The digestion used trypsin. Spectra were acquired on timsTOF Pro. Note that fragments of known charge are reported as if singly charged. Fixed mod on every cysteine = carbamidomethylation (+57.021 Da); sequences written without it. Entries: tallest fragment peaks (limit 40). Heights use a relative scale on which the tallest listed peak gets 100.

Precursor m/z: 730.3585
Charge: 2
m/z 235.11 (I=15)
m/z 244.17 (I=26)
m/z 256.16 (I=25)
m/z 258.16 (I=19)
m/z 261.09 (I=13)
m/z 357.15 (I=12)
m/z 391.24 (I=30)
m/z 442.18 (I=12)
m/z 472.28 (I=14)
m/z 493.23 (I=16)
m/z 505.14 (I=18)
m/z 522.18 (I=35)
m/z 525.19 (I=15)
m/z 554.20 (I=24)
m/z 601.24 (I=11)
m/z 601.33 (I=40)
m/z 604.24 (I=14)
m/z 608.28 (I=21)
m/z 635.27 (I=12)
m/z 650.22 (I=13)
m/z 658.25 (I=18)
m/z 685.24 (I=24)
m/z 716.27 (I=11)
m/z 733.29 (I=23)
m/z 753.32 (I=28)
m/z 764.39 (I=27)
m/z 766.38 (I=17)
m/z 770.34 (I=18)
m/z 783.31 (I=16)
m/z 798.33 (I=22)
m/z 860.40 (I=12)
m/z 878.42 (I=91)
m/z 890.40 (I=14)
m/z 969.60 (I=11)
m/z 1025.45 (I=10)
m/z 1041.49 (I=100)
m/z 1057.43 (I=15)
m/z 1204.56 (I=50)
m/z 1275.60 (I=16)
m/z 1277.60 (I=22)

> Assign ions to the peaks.
244.17 is y2, 472.28 is y4, 522.18 is internal NYED, 601.33 is y5, 604.24 is internal YYNY, 764.39 is y6, 878.42 is y7, 1041.49 is y8, 1204.56 is y9, 1275.60 is y10

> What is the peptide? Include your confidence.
{"ALAYYNYEDLPK": "high"}

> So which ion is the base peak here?
The signal at m/z 1041.49 is annotated y8: the last 8 residues (YNYEDLPK), charge 1+.

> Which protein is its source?
Acyl-coenzyme A thioesterase 1 (ACOT1, Q86TX2), residues 187 to 198 (shared; other genes: 1).